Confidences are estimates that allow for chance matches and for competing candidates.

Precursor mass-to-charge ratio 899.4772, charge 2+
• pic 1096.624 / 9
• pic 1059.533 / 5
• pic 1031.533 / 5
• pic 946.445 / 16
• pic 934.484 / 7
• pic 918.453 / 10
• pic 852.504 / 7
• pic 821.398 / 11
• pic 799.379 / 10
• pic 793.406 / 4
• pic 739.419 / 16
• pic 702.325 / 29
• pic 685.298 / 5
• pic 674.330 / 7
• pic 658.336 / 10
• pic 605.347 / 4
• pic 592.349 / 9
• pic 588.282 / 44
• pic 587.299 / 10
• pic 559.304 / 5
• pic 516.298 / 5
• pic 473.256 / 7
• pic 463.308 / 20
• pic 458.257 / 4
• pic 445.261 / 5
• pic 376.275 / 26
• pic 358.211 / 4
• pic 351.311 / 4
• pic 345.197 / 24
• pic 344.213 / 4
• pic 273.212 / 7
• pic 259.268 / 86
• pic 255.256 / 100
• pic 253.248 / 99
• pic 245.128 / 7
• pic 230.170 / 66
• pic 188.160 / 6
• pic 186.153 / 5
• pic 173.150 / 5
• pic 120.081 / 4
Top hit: (tmt)-DQDNPFIFESK(tmt) (0.99)
PTMs: a TMT 6/10/11-plex tag on the N-terminus and a TMT 6/10/11-plex tag on K11 | Chemical formula: C76[13C]8H126N16[15N]2O25 | Calculated monoisotopic mass: 1796.9351 Da | Explained intensity: 46% | Backbone bonds with an ion: 10 of 10 | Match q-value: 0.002 | Measured neutral mass: 1796.940 Da | Peptide ends: one end was not made by the enzyme | Stretches of unproven order: none
Ion assignments: 120.081 (imm(F)), 230.170 (whole tag), 345.197 (b1), 358.211 (int PFI), 376.275 (y1), 445.261 (a2), 463.308 (y2), 473.256 (b2), 588.282 (b3), 592.349 (y3), 674.330 (a4), 685.298 (b4-NH3), 702.325 (b4), 739.419 (y4), 799.379 (b5), 852.504 (y5), 918.453 (a6), 946.445 (b6), 1031.533 (a7), 1059.533 (b7), 1096.624 (y7)

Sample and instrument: The sample analysed here came from Lathyrus oleraceus subsp. oleraceus. Experimental condition: material: seed protein isolate. Protein cleavage by trypsin. The data come from Q Exactive.